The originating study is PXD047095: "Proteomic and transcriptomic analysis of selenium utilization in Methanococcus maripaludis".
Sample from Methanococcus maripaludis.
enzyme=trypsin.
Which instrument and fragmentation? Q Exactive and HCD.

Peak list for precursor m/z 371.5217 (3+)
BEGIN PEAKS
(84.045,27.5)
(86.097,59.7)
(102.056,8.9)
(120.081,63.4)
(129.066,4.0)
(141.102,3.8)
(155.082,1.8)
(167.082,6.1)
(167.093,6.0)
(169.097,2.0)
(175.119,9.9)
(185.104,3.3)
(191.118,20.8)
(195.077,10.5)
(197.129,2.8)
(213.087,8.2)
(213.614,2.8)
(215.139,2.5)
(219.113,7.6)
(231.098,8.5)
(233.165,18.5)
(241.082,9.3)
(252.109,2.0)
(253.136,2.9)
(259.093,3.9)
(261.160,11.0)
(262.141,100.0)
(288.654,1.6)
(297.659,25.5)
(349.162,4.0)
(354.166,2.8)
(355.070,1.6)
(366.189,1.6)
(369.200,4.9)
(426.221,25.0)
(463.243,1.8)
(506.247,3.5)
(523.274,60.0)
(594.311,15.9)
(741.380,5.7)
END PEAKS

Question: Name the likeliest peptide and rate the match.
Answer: EELFAPGH[Carbamidomethyl]R (prob. 90%)

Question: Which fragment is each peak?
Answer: imm E-H2O 84.045, imm L/I 86.097, a1 102.056, imm F 120.081, int AP-CO 141.102, int PG 155.082, int AP 169.097, y1 175.119, y2(2+) 185.104, int FA-CO 191.118, y3(2+) 213.614, int FA 219.113, a2 231.098, int LF-CO 233.165, b2-H2O 241.082, int GH[Carbamidomethyl] 252.109, b2 259.093, int LF 261.160, y4(2+) 262.141, y5(2+) 297.659, int PGH[Carbamidomethyl] 349.162, b3-H2O 354.166, y2 369.200, y3 426.221, y4-NH3 506.247, y4 523.274, y5 594.311, y6 741.380